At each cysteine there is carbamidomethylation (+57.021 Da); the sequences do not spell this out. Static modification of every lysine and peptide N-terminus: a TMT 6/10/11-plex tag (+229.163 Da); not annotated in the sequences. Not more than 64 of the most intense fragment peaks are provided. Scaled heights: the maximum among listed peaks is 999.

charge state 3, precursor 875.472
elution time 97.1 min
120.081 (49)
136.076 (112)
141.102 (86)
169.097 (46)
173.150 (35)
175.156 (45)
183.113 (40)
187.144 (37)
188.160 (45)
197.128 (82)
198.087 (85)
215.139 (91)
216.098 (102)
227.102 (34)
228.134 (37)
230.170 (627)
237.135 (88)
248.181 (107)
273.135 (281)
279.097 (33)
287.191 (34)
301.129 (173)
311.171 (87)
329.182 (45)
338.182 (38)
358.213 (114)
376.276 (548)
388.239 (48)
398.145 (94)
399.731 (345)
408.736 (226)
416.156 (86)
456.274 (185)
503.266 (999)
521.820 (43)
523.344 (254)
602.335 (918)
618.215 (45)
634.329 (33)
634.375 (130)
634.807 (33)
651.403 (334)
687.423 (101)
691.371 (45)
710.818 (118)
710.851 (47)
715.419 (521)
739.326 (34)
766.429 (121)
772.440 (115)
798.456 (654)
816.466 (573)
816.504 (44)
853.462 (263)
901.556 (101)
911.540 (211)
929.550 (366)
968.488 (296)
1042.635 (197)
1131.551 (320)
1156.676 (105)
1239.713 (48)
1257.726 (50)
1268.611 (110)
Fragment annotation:
- 376.276: y1
- 523.344: y2
- 651.403: y3
- 766.429: y4
- 853.462: y5
- 968.488: y6
- 1131.551: y7
- 1268.611: y8
- 634.807: y8²⁺
- 287.191: b1
- 388.239: b2
- 503.266: b3
- 602.335: b4
- 715.419: b5
- 816.466: b6
- 929.550: b7
- 1042.635: b8
- 1156.676: b9
- 1257.726: b10
- 634.375: y3-NH3
- 798.456: b6-H2O
- 911.540: b7-H2O
- 1239.713: b10-H2O
- 687.423: a5
- 901.556: a7
- 187.144: internal IT-CO
- 197.128: internal IT-H2O
- 198.087: internal NT-H2O
- 215.139: internal IT
- 216.098: internal NT
- 228.134: internal LN
- 237.135: internal VH
- 273.135: internal HY-CO
- 279.097: internal YD
- 301.129: internal HY
- 311.171: internal LNT-H2O
- 329.182: internal LNT
- 338.182: internal TVH
- 416.156: internal HYD
- 120.081: immonium F
- 136.076: immonium Y
- 230.170: tag ion
Putative peptide: GTDVITLLNTVHYDSDQFK, probability 0.99
Mods: only the fixed ones; Calculated monoisotopic mass: 2623.3899 Da; Cleavages seen: 18 of 18; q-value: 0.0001; Protein's organism: Mus musculus; Measured neutral mass: 2623.394 Da

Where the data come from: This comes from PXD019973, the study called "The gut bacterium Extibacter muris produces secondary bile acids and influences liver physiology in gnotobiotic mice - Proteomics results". This one is from Mus musculus. Mice were colonized from birth with the minimal microbiota Oligo-MM with or without Extibacter muris and fed a low-fat or high-fat diet for eight weeks. Liver proteomes were measured by TMT-labelled untargeted proteomics to assess the effect of E. muris colonization. The sample: material: liver. Digestion: trypsin. The experiment used Q Exactive HF as its mass spectrometer.